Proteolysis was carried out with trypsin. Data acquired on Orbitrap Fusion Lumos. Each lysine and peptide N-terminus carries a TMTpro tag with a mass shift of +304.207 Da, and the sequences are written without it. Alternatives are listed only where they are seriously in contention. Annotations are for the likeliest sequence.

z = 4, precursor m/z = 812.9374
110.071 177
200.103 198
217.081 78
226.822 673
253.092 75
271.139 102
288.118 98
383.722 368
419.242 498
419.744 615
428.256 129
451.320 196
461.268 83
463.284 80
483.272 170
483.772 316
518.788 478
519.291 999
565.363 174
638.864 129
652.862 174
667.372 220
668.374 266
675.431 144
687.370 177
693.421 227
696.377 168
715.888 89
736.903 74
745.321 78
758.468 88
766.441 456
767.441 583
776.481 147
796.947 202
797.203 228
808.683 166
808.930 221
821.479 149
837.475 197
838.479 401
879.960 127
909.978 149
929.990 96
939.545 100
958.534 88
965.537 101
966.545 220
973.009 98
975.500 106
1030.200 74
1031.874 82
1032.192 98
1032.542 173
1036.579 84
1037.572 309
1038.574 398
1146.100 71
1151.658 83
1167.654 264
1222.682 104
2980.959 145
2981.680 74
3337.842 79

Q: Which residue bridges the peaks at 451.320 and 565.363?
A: The separation is 114.043, consistent with asparagine (N) at residue mass 114.043.

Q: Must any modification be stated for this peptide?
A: None to report.

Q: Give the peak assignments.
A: 110.07 H immonium, 451.32 y(1), 565.36 y(2), 652.86 b(9)++, 675.43 b(4), 687.37 b(10)-H2O++, 693.42 y(3), 696.38 b(10)++, 715.89 y(9)++, 736.90 b(11)-H2O++, 758.47 b(5)-H2O, 776.48 b(5), 808.68 prec-NH3++++, 808.93 prec-NH3++++ iso1, 821.48 y(4), 879.96 y(13)++, 909.98 b(15)++, 939.55 b(6), 958.53 y(5), 973.01 y(15)++, 975.50 b(16)++, 1032.54 y(16)-H2O++, 1146.10 b(19)++, 1167.65 b(8)

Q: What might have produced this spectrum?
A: LASVTYIDHSVGDGVMLLDHQQNK - confident, 99%

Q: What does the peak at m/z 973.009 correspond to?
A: That peak, m/z 973.009, is y(15)++: the last 15 residues (SVGDGVMLLDHQQNK), charge 2+.

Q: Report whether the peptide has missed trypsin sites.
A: No missed sites.

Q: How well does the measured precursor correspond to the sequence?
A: Compared with the calculated m/z (812.9362), the error amounts to +1.5 ppm.